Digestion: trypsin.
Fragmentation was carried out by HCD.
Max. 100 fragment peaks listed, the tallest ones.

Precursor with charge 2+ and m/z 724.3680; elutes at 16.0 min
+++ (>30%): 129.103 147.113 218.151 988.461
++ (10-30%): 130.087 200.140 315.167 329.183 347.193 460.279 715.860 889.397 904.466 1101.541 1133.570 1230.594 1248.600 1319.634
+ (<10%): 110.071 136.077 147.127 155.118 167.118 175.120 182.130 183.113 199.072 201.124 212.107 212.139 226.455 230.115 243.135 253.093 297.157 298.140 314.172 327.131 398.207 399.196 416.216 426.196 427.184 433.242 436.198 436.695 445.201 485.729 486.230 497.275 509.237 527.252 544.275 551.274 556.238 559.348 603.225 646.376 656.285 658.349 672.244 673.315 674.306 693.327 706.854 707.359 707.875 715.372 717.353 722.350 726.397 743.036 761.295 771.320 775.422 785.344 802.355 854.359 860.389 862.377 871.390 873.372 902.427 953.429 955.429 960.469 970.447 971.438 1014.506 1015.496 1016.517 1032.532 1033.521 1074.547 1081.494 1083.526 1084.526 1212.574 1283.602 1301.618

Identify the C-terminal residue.
Lysine (K).

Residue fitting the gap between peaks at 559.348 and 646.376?
The difference is 87.028, which corresponds to serine (S), residue mass 87.032.

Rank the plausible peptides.
KADTQEESVLEAK (confidence 0.99)

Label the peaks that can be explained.
y1-18 129.103; y1-17 130.087; y1 147.113; b2-18 182.130; b2-17 183.113; b2 200.140; y2-17 201.124; y2 218.151; internal TQ 230.115; internal LE 243.135; b3-18 297.157; b3-17 298.140; internal LEA 314.172; b3 315.167; y3-18 329.183; y3 347.193; b4-18 398.207; b4 416.216; b8-18^2+ 436.198; b8^2+ 445.201; y4 460.279; b9-18^2+ 485.729; b9-18^2+ M+1 486.230; b5-17 527.252; b5 544.275; b10^2+ 551.274; y5 559.348; y6 646.376; b6-17 656.285; b6 673.315; prec-18^2+ 715.372; prec-17^2+ 715.860; y7 775.422; b7 802.355; b8-18 871.390; b8 889.397; y8 904.466; a9 960.469; b9-18 970.447; b9-17 971.438; b9 988.461; y9-18 1014.506; y9-17 1015.496; y9 1032.532; b10-18 1083.526; b10-17 1084.526; b10 1101.541; y10 1133.570; b11-18 1212.574; b11 1230.594; y11 1248.600; b12-18 1283.602; b12 1301.618; y12 1319.634